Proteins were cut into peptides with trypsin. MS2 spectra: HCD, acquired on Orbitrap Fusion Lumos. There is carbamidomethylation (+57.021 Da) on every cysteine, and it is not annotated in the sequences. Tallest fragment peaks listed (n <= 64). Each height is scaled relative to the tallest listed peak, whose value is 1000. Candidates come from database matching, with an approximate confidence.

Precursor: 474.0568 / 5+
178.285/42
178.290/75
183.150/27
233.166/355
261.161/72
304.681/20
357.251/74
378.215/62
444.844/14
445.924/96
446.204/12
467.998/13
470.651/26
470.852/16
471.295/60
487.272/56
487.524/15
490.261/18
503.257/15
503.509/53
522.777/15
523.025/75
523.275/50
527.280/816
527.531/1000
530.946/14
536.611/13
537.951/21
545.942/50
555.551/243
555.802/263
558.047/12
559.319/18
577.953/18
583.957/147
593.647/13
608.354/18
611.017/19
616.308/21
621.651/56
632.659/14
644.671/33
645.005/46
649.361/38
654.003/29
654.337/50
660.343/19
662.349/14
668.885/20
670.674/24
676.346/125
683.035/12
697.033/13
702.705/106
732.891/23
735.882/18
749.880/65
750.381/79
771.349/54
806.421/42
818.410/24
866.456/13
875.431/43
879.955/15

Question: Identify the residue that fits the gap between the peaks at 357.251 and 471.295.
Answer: Gap: 114.044 | Match: asparagine (N) | Residue mass: 114.043

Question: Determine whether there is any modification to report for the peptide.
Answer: No modification to report.

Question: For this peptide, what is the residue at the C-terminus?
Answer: It is lysine (K).

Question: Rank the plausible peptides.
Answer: FICDRPLEVRPVEFHNPLK
Conf.: confident, 99%
Not ruled out: nothing close

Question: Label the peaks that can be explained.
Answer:
y3 357.25
y4 471.30
y5 608.35
y5++ 304.68
y6++ 378.22
y11+++ 445.92
y15+++ 611.02
y16+++ 649.36
y17+++ 702.71
b2 261.16
b13++ 806.42
b13+++ 537.95
b14++ 879.96
b15+++ 632.66
b16+++ 670.67
y7-H2O 866.46
a2 233.17
precursor-NH3^5 470.65
precursor-NH3^5 13C 470.85

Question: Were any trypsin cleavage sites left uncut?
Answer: No site was missed.

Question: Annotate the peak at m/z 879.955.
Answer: That's b14++ at m/z 879.955, in other words the first 14 residues (FICDRPLEVRPVEF), charge 2+.

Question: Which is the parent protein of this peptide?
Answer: Acyl-CoA thioesterase 2 (tesB, P0AGG3), residues 152 to 170.

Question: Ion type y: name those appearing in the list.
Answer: y3, y4, y5, y6, y11, y15, y16 and y17.